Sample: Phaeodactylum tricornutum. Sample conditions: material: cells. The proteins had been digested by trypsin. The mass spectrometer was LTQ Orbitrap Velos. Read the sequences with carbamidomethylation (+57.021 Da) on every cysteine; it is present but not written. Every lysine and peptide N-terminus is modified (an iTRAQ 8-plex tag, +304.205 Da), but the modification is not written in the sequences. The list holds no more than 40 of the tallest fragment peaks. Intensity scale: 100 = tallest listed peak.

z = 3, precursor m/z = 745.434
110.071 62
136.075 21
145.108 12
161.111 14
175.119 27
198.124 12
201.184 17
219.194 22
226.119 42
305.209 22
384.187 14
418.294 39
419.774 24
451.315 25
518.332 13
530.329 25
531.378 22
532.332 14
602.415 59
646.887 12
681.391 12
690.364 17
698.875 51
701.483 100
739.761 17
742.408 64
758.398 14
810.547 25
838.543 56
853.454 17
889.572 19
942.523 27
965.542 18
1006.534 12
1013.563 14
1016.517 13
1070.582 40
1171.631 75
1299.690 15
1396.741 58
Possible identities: {"ILAVHPQTGASIPDELIR": "99%"}
Formula: C93[13C]7H168N27[15N]O29
Calculated monoisotopic mass: 2233.2737 Da
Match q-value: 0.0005
Protein match: Peptidase M3A/M3B catalytic domain-containing protein (PHATRDRAFT_24006, B7GDX9)
Protein positions: 598-615
Taxon: Phaeodactylum tricornutum
Observed mass: 2233.280 Da
Peak labels:
110.071 62 imm. H
136.075 21 ?
145.108 12 ?
161.111 14 ?
175.119 27 y1
198.124 12 internal PQ-28
201.184 17 ?
219.194 22 ?
226.119 42 internal PQ
305.209 22 ?
384.187 14 internal PQTG
418.294 39 b1
419.774 24 b5^2
451.315 25 ?
518.332 13 ?
530.329 25 y4
531.378 22 b2
532.332 14 b7^2
602.415 59 b3
646.887 12 b10^2
681.391 12 b11-18^2
690.364 17 y13-17^2
698.875 51 y13^2
701.483 100 b4
739.761 17 prec-17^3
742.408 64 y6
758.398 14 y14-18^2
810.547 25 a5
838.543 56 b5
853.454 17 ?
889.572 19 ?
942.523 27 y8
965.542 18 b16-17^2
1006.534 12 ?
1013.563 14 y9
1016.517 13 ?
1070.582 40 y10
1171.631 75 y11
1299.690 15 y12
1396.741 58 y13